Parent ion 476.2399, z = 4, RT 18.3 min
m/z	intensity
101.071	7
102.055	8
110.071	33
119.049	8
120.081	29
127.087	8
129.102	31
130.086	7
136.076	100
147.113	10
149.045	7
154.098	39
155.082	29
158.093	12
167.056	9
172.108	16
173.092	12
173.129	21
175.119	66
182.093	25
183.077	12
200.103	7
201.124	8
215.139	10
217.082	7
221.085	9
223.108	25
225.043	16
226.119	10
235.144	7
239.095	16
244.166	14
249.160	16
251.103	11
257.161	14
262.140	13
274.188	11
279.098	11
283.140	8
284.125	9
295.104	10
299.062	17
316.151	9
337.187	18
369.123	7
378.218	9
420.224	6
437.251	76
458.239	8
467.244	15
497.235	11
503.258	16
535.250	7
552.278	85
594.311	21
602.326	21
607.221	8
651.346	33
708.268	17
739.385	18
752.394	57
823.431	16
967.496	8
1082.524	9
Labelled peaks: 175.119 is y1 +R | 503.258 is y4 +QAE | 602.326 is y5 +V | 739.385 is y6 +H | 967.496 is y8 +EV | 1082.524 is y9 +D | 158.093 is y1-NH3 | 249.160 is a2 | 101.071 is Q immonium | 102.055 is E immonium | 110.071 is H immonium | 136.076 is Y immonium
Candidate sequences:
1) YLEATNKDEVHVQAER (90%)
PTMs: none
Theoretical neutral mass: 1900.9279 Da
Matched intensity: 26%
Bonds covered: 6 of 15
Likely also present: QATVDYVR (2+, m/z 476.25): 200.103 is b2 | 274.188 is y2 | 437.251 is y3 | 552.278 is y4 | 651.346 is y5 | 752.394 is y6 | 823.431 is y7

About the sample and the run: Taxonomy: Scylla paramamosain. Protein cleavage by trypsin. Fragmentation by HCD; spectra measured on Orbitrap Fusion Lumos.